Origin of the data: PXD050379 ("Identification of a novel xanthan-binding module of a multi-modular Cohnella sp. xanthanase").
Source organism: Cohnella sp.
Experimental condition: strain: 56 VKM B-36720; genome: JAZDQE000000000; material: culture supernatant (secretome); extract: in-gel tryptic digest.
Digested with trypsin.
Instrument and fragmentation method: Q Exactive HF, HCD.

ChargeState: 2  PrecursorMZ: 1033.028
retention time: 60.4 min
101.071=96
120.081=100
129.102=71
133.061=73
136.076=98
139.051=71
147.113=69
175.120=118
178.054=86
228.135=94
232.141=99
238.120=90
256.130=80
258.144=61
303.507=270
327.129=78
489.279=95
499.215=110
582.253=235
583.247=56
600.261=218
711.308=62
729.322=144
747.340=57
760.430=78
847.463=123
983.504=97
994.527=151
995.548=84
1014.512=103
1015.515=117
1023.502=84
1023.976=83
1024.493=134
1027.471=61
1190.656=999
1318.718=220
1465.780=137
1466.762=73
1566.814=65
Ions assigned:
Q immonium: 101.071
F immonium: 120.081
b2-H2O: 139.051
y1: 175.120
a3: 228.135
y2: 232.141
b3-H2O: 238.120
b3: 256.130
internal LGS: 258.144
y5: 489.279
b5: 499.215
b6-H2O: 582.253
b6: 600.261
b7-H2O: 729.322
b7: 747.340
y8: 760.430
y9: 847.463
y19++: 983.504
y10: 994.527
p-NH3++: 1024.493
y12: 1190.656
y13: 1318.718
y14: 1465.780
y15: 1566.814
Candidate peptides:
1) [+42.0106]-GGVQDTFQPVFSGTLGSLGR, 75%
Observed mass: 2064.041 Da